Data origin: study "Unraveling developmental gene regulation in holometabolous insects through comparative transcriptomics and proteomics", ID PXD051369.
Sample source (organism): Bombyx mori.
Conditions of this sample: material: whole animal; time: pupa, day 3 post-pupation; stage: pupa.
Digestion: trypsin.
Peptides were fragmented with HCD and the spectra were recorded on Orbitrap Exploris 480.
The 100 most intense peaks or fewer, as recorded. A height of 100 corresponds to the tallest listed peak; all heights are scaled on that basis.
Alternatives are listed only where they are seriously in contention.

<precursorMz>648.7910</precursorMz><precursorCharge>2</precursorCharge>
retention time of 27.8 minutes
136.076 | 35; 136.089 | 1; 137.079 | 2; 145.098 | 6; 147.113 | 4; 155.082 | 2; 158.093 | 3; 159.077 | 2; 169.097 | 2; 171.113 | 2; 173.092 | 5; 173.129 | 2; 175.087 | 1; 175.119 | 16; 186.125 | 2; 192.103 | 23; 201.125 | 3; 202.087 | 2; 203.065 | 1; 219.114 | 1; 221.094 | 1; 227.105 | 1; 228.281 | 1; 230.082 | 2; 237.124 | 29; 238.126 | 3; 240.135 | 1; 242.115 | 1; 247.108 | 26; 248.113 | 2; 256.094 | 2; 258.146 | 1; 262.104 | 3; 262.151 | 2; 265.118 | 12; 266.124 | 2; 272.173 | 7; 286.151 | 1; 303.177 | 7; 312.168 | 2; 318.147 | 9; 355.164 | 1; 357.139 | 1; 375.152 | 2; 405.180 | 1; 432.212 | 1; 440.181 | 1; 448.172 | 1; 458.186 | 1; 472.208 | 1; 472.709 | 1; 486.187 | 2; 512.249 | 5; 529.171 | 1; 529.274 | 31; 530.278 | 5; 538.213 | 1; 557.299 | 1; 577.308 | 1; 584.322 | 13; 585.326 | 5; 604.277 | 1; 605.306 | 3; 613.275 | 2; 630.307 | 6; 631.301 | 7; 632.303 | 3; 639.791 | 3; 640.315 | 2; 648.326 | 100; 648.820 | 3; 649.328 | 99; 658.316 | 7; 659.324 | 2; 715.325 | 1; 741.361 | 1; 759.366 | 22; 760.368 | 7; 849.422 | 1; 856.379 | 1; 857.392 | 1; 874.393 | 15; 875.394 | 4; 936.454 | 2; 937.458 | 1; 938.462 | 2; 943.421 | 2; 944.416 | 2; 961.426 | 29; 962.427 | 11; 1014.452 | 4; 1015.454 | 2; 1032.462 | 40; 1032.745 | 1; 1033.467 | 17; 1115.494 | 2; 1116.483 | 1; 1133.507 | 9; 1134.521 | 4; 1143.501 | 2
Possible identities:
1. YTASDTEPEQR [firm]
Mass error: +3.4 ppm; Matched intensity: 54%; Bonds covered: 9 of 10; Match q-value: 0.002; Neutral mass: 1295.567 Da; Termini: one end was not made by the enzyme; Residues the ladder does not order: P8-E9
Ions assigned: y1 (175.119) | y2 (303.177) | y4 (529.274) | y5 (658.316) | y6 (759.366) | y7 (874.393) | y8 (961.426) | y9 (1032.462) | y10 (1133.507) | b2 (265.118) | b5 (538.213) | y1-NH3 (158.093) | y2-NH3 (286.151) | y4-NH3 (512.249) | y6-H2O (741.361) | y7-H2O (856.379) | y8-H2O (943.421) | y8-H2O++ (472.208) | y9-H2O (1014.452) | y10-H2O (1115.494) | y10-NH3 (1116.483) | b2-H2O (247.108) | b3-H2O (318.147) | b4-H2O (405.180) | a2 (237.124) | precursor-H2O++ (639.791) | int(TA-CO) (145.098) | int(TA-H2O) (155.082) | int(AS) (159.077) | int(TA) (173.092) | int(SD) (203.065) | int(EP) (227.105) | int(PEQ) (355.164) | int(TASD) (375.152) | imm(Y) (136.076) | imm(Y) isotope (137.079) | a2 isotope (238.126) | b2-H2O isotope (248.113) | b2 isotope (266.124) | y8-H2O++ isotope (472.709) | y4 isotope (530.278) | y5 isotope (659.324) | y6 isotope (760.368) | y7 isotope (875.394) | y8-H2O isotope (944.416) | y8 isotope (962.427) | y9-H2O isotope (1015.454) | y9 isotope (1033.467)